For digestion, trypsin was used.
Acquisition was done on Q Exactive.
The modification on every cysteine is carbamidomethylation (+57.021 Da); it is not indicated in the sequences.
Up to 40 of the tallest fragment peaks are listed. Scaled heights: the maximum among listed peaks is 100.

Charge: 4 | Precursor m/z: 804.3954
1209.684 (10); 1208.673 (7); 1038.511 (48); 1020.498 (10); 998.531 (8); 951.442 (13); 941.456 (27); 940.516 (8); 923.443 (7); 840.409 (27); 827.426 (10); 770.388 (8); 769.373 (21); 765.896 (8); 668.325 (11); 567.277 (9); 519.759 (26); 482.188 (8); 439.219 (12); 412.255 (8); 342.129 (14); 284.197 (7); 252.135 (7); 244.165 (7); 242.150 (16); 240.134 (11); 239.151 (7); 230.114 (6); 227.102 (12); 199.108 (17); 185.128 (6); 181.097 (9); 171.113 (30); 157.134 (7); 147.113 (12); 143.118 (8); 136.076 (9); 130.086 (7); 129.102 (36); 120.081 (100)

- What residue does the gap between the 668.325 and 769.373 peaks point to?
  Spacing 101.048 -> threonine (T), residue mass 101.048.

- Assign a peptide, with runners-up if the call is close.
  VAIQKGDDIKVSEM[+15.9949]PEDGTFPTATTQYEK (prob. 99%)

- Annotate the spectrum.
  - y1 +K, 147.113
- y3 +YE, 439.219
- y4 +Q, 567.277
- y5 +T, 668.325
- y6 +T, 769.373
- y7 +A, 840.409
- y8 +T, 941.456
- y9 +P, 1038.511
- y9(2+), 519.759
- b2 +VA, 171.113
- b3 +I, 284.197
- b4 +Q, 412.255
- b8, 827.426
- b9 +I, 940.516
- b14(2+), 765.896
- y1-H2O, 129.102
- y1-NH3, 130.086
- y8-H2O, 923.443
- y9-H2O, 1020.498
- a2, 143.118
- int(AI-CO), 157.134
- int(PT-H2O), 181.097
- int(AI), 185.128
- int(PT), 199.108
- int(PE), 227.102
- int(TQ), 230.114
- int(IQ), 242.150
- int(PED), 342.129
- imm(F), 120.081
- imm(Y), 136.076

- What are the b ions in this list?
  b2, b3, b4, b8, b9 and b14.

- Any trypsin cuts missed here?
  2; cleavage was missed after K5 and K10.